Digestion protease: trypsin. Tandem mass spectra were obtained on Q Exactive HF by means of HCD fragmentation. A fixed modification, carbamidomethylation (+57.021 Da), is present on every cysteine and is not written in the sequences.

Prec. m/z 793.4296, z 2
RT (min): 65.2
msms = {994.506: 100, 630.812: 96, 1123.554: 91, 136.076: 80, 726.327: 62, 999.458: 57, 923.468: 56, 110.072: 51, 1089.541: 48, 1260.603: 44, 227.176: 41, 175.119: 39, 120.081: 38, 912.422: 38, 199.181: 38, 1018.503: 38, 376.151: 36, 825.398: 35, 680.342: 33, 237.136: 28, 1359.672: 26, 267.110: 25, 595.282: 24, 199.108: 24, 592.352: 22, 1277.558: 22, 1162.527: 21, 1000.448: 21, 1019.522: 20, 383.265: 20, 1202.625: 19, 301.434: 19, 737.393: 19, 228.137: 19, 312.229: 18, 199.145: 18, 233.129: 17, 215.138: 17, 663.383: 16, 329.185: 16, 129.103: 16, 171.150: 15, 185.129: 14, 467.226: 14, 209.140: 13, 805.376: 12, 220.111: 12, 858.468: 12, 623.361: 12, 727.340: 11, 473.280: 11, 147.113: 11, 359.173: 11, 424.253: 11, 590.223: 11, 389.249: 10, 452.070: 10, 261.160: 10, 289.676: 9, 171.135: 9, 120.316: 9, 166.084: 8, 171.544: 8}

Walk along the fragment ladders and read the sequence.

Precursor m/z 793.4296, charge 2+, neutral mass 1584.845 Da.

Take water plus a proton (19.018) as the start and read the y series from the C-terminus:
y1 175.119: +156.101 = R
y3 389.249: +214.130 = a gap that may be L/I + T (this step gives no order)
y5 623.361: +234.112 = a gap that may be A + Y, or F + S, or H + P (this step gives no order)
y6 737.393: +114.032 = N
y7 923.468: +186.075 = W
y8 994.506: +71.038 = A
y9 1123.554: +129.048 = E
y10 1260.603: +137.049 = H
y11 1359.672: +99.069 = V
Spacing between the final y ion and MH+: 226.18 = perhaps L/I + L/I

Stepping through the b ions from the N-terminus, beginning from a proton (1.007):
b2 227.176: +226.169 = perhaps L/I + L/I
b? 592.352: +365.176 = residues left unassigned
b? 663.383: +71.031 = A

These steps get as far as <gap 226.169>VHEAWN<gap 234.112><gap 214.130>R, leaving the gaps open.

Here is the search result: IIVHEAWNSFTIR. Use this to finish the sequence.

- II: calculated 226.168, observed 226.169
- SF: calculated 234.100, observed 234.112
- TI: calculated 214.132, observed 214.130
The whole peptide comes to 1584.841 Da, against 1584.845 measured.

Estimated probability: 0.99
What each peak is: y(1) at 175.119, y(3) at 389.249, y(5) at 623.361, y(6) at 737.393, y(7) at 923.468, y(8) at 994.506, y(9) at 1123.554, y(10) at 1260.603, y(10)²⁺ at 630.812, y(11) at 1359.672, y(11)²⁺ at 680.342, b(2) at 227.176, b(5) at 592.352, b(6) at 663.383, a(2) at 199.181, int(VH-CO) at 209.140, int(TI) at 215.138, int(VH) at 237.136, int(HE) at 267.110, imm H at 110.072, imm F at 120.081
Probable co-eluting peptide: INTLNQGTPYDYSSVMQYER [z=3] - b(3) at 329.185, y(3) at 467.226, y(4) at 595.282, y(5) at 726.327, y(7) at 912.422, y(8) at 999.458